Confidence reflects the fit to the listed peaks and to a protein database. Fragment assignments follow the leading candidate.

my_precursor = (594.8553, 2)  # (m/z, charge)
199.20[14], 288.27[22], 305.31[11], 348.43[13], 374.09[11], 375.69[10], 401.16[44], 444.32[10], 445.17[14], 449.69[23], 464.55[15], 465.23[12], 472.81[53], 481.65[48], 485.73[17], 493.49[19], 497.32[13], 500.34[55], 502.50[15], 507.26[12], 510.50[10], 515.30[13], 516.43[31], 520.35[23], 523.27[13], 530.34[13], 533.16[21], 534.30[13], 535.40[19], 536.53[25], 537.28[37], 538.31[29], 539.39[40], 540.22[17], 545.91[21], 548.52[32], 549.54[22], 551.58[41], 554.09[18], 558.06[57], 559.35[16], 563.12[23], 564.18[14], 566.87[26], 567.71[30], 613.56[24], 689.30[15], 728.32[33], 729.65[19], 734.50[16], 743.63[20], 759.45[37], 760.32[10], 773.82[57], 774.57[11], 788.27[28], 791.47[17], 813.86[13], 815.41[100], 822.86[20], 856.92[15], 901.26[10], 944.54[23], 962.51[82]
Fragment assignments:
- y2, 288.27
- y3, 401.16
- y4, 500.34
- y5, 613.56
- y6, 728.32
- y7, 815.41
- y8, 962.51
- y8++, 481.65
- b3, 374.09
- b6, 689.30
- b7, 788.27
- b8, 901.26
- a2, 199.20
Assignment: ILM[+15.9949]SDIVILR 99%
PTMs: oxidation on M3
Chemical formula: C53H97N13O15S
Theoretical neutral mass: 1187.6948 Da
Error: +1.1 ppm
Bond coverage: 7 of 9
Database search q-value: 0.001
Protein match: Ribosome biogenesis protein BMS1 (BMS1, Q08965)
Protein positions: 995-1004
Observed mass: 1187.696 Da

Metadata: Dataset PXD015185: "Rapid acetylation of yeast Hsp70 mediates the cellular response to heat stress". The biological material was derived from Saccharomyces cerevisiae. His6-Ssa1 affinity purification; SDS-PAGE gel plug, reduction, alkylation, trypsin digestion; C8 trap and C18 nano-LC 90 min gradient; Q Exactive Orbitrap data-dependent HCD MS/MS; MaxQuant LFQ. Proteolysis was carried out with trypsin. Fragments were measured at unit resolution, so match them within 0.5 m/z.